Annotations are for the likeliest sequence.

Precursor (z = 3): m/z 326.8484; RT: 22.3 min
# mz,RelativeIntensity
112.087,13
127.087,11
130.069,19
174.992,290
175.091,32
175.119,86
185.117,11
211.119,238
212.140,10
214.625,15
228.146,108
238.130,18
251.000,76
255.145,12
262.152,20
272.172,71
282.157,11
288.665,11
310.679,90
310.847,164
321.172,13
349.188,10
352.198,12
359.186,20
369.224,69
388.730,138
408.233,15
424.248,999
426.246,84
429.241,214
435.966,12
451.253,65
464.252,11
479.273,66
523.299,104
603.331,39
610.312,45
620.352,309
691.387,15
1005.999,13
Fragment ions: 175.119 is y1; 272.172 is y2; 369.224 is y3; 185.117 is y3^2; 426.246 is y4; 523.299 is y5; 262.152 is y5^2; 620.352 is y6; 310.679 is y6^2; 388.730 is y7^2; 424.248 is y8^2; 359.186 is b3; 610.312 is b6; 255.145 is y2-NH3; 352.198 is y3-NH3; 408.233 is y4-H2O; 603.331 is y6-NH3; 175.091 is a2; 321.172 is p-NH3^3; 228.146 is internal AR; 349.188 is internal PPGP; 112.087 is Imm-R-NH3
ID: MARPPGPPR
P(correct): 99%
Could also be: none
PTMs: none
Theoretical neutral mass: 977.5229 Da
Explained intensity: 65%
Bonds covered: 8 of 8
Source protein: Transcription factor Gibbin (AHDC1, Q5TGY3)
Organism: Homo sapiens
Observed mass: 977.523 Da
Order taken from the database: none

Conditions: Source organism: Homo sapiens. Fragmentation = HCD.